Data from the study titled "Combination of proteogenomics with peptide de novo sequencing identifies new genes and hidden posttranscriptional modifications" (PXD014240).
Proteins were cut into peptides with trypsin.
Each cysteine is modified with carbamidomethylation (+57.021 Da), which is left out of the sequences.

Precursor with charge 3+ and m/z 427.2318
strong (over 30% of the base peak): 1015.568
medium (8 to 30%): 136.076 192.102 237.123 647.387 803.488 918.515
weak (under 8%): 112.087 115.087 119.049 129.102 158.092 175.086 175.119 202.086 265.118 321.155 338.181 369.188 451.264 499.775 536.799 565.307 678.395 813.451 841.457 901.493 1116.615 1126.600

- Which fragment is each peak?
  175.119  y1
338.181  y2
451.264  y3
647.387  y5
803.488  y6
918.515  y7
1015.568  y8
1116.615  y9
265.118  b2
158.092  y1-NH3
321.155  y2-NH3
901.493  y7-NH3
499.775  y8-NH3 2+
237.123  a2
369.188  int(PDR)
565.307  int(PDRPV)
678.395  int(PDRPVL)
112.087  imm R-NH3
136.076  imm Y

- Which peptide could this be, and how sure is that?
  * YTPDRPVLYR 99%

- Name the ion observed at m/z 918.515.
  The annotation at m/z 918.515 is y7, which stands for the last 7 residues (DRPVLYR), charge 1+.

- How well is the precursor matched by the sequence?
  Compared with the calculated m/z (427.2313), the error amounts to +1.2 ppm.

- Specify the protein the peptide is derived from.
  Glycosyl transferase family 1 domain-containing protein (SMACR_05699, A0A8S8ZNX9), residues 524 to 533.

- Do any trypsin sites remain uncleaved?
  None present.